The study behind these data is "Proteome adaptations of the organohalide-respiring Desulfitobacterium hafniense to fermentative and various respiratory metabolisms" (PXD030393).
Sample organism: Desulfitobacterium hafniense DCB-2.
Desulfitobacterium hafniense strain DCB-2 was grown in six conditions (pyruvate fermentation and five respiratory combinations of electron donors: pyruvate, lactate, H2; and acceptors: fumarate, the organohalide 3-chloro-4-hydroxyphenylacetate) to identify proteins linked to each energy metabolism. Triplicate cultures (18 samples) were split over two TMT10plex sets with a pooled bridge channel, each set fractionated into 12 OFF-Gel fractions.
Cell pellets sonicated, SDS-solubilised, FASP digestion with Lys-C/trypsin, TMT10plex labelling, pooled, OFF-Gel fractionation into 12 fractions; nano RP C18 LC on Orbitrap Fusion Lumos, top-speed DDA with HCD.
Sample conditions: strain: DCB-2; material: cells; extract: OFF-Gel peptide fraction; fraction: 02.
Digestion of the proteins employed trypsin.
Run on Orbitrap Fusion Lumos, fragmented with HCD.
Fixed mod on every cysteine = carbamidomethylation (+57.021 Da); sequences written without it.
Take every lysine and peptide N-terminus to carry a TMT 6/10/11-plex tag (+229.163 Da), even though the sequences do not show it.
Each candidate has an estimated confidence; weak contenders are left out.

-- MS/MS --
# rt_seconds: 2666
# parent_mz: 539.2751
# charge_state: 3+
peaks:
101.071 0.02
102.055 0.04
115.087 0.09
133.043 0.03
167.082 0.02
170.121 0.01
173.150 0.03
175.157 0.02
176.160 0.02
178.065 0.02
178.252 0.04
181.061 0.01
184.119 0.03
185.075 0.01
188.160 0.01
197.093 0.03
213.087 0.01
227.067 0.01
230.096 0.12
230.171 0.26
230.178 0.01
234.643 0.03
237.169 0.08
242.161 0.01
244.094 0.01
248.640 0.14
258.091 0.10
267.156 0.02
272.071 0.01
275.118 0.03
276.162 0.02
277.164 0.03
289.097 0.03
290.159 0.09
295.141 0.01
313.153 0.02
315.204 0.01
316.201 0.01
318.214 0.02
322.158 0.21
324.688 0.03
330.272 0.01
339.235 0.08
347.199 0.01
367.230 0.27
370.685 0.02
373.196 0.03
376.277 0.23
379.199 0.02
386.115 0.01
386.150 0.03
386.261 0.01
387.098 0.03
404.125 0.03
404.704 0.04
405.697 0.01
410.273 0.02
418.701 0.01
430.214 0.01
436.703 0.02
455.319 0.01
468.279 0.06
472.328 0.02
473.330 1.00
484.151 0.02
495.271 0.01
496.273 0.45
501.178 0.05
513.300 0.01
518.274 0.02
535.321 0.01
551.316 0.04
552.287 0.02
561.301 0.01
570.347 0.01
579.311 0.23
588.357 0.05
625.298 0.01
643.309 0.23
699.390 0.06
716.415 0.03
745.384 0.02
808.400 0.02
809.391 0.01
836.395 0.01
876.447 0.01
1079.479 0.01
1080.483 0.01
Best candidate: HEM(+15.99)PCQDPK
Confidence in the match: 99%
Explained intensity: 79% | Protein: Glutamate synthase (NADPH), homotetrameric (Dhaf_3501, B8FQ58) | Species: Desulfitobacterium hafniense | Precursor neutral mass: 1614.803 Da
Peaks accounted for:
101.071	imm(Q)
102.055	imm(E)
133.043	imm(C(cam))
184.119	b1++
213.087	int DP
230.096	int PC-CO
230.171	whole tag
237.169	y2++
244.094	int QD
248.640	b2++
258.091	int PC
289.097	int CQ
313.153	b3-H2O++
322.158	b3++
339.235	a1
367.230	b1
370.685	b4++
376.277	y1
386.150	int PCQ
404.125	int CQD
430.214	y5-NH3++
455.319	y2-H2O
468.279	a2
473.330	y2
496.273	b2
501.178	int PCQD
570.347	y3-H2O
579.311	b3-CH4SO
588.357	y3
625.298	y8++
643.309	b3
699.390	y4-NH3
716.415	y4
808.400	precursor++
836.395	b5-CH4SO
876.447	y5
1079.479	b7-CH4SO
1080.483	b7-CH4SO isotope